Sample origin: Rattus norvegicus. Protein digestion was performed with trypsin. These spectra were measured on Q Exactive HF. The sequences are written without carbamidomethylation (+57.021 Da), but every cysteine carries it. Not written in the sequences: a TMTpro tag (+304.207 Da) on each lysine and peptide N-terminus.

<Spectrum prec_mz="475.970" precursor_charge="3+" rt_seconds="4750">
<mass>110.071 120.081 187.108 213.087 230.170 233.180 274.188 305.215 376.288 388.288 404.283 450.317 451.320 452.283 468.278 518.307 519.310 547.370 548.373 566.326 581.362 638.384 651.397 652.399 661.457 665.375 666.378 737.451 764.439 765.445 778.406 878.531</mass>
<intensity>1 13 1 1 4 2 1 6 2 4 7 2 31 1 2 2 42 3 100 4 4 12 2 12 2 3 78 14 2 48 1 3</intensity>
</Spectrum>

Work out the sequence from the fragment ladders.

The uncharged mass of the precursor at m/z 475.970 (3+) is 1424.888 Da.

y series, C-terminal end first, starting from the mass of water plus a proton (19.018):
y1 451.320: +432.302 = K(+304.21)
y2 548.373: +97.053 = P
y3 661.457: +113.084 = L/I
Intact peptide (MH+) less the final y ion: 764.44 = a gap, not read here

b series, N-terminal residue first, counted from a proton (1.007):
b1 404.283: +403.276 = V with the terminal +304.21
b2 519.310: +115.027 = D
b3 666.378: +147.068 = F
b4 765.445: +99.067 = V
b5 878.531: +113.086 = L/I
Delta mass, final b ion to full peptide (MH+ minus water): 529.35 = a gap that may be K(+304.21) + P (this step gives no order)

matched_peptide = VDFVIPK; calculated_mass = 1424.889 Da. The masses do not tell L from I, so that choice is not read from the ladders.

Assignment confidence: very strong, 99%
Peak assignments: imm(F) at 120.081, whole tag at 305.215, a1 at 376.288, b1 at 404.283, y1 at 451.320, b2 at 519.310, y2 at 548.373, a3 at 638.384, y3 at 661.457, b3 at 666.378, a4 at 737.451, b4 at 765.445, b5 at 878.531